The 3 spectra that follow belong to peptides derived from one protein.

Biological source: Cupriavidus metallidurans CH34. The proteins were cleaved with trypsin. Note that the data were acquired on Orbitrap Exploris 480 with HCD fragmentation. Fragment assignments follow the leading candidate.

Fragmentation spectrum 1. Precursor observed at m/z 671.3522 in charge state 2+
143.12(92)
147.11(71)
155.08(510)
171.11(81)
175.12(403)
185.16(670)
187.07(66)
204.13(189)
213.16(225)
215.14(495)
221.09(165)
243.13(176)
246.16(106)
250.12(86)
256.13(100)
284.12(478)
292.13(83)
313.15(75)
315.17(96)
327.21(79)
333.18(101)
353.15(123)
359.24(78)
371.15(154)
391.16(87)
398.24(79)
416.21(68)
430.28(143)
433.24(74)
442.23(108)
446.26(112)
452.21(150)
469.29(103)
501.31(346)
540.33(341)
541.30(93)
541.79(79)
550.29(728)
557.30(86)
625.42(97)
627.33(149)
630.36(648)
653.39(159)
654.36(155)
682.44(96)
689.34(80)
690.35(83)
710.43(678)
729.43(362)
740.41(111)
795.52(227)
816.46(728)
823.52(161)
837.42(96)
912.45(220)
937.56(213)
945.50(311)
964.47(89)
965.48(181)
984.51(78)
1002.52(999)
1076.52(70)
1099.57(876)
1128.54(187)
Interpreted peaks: 155.08 is PG internal; 175.12 is y1; 187.07 is GE internal; 215.14 is a2; 243.13 is b2; 246.16 is y2; 284.12 is EPG internal; 359.24 is y3; 371.15 is PGES internal; 430.28 is y4; 501.31 is y5; 550.29 is y11^2; 630.36 is y6; 729.43 is y7; 816.46 is y8; 945.50 is y9; 984.51 is y10-H2O; 1002.52 is y10; 1099.57 is y11
Interpretation: LEPGESVEAALAR
Match confidence: 99%
Close rivals: none found

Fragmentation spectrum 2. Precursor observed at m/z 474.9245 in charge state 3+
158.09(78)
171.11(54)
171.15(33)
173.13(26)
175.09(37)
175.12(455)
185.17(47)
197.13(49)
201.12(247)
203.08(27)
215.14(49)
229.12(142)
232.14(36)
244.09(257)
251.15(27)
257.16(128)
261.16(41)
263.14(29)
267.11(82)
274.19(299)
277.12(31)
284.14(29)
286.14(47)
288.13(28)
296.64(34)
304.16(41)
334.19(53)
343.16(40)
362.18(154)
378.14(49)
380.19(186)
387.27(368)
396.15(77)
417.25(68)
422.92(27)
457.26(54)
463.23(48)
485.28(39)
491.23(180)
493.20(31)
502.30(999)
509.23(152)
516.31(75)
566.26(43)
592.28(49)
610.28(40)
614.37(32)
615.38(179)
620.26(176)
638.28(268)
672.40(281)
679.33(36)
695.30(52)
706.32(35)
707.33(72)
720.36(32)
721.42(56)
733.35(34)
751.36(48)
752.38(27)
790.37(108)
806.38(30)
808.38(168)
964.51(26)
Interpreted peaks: 158.09 is y1-NH3; 171.11 is LG internal; 175.12 is y1; 201.12 is LD-CO internal; 215.14 is a2; 229.12 is LD internal; 251.15 is LH internal; 257.16 is y2-NH3; 267.11 is HE internal; 274.19 is y2; 286.14 is GLD internal; 362.18 is b3-H2O; 378.14 is HEE-H2O internal; 380.19 is b3; 387.27 is y3; 396.15 is HEE internal; 485.28 is y4-NH3; 491.23 is b4-H2O; 502.30 is y4; 509.23 is b4; 610.28 is a5; 615.38 is y5; 620.26 is b5-H2O; 638.28 is b5; 672.40 is y6; 733.35 is b6-H2O; 751.36 is b6; 790.37 is b7-H2O; 808.38 is b7
Interpretation: ELHEELGLDIVR
Match confidence: 99%
Close rivals: none found

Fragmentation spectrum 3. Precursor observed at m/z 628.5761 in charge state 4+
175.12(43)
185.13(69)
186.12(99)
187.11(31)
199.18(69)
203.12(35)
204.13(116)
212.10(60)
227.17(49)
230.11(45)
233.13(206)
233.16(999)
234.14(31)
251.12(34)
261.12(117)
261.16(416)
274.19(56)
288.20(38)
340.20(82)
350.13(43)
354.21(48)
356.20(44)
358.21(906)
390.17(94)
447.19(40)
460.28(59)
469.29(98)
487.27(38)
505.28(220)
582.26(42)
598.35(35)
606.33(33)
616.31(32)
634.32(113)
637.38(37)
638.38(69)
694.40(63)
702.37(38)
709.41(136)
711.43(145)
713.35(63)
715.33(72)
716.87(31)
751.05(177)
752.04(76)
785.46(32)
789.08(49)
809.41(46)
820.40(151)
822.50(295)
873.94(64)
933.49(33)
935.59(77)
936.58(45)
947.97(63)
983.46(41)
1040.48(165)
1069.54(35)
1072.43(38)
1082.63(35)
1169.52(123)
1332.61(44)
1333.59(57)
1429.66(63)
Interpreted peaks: 185.13 is LA internal; 186.12 is y2-H2O; 187.11 is y2-NH3; 199.18 is LL-CO internal; 204.13 is y2; 212.10 is PGG internal; 227.17 is LL internal; 233.13 is PY-CO internal; 233.16 is a2; 261.12 is PY internal; 261.16 is b2; 340.20 is y4-H2O; 350.13 is YEG internal; 354.21 is PAGK internal; 356.20 is AQR internal; 358.21 is y4; 390.17 is PYE internal; 505.28 is y5; 616.31 is y6-H2O; 634.32 is y6; 711.43 is b6-H2O; 713.35 is y19^3; 715.33 is y12^2; 751.05 is b19^3; 820.40 is y7; 983.46 is y8; 1040.48 is y9; 1069.54 is y19^2; 1082.63 is b10; 1169.52 is y10; 1332.61 is y11; 1429.66 is y12
Interpretation: FLLAQRPAGKPYEGYWEFPGGK
Match confidence: 99%
Close rivals: none found

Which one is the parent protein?
8-oxo-dGTP diphosphatase (mutT, Q1LIN9).

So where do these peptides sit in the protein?
FLLAQRPAGKPYEGYWEFPGGK (33-54), LEPGESVEAALAR (55-67), ELHEELGLDIVR (68-79).

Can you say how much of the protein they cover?
The coverage comes to 47 of 147 residues, or 32%.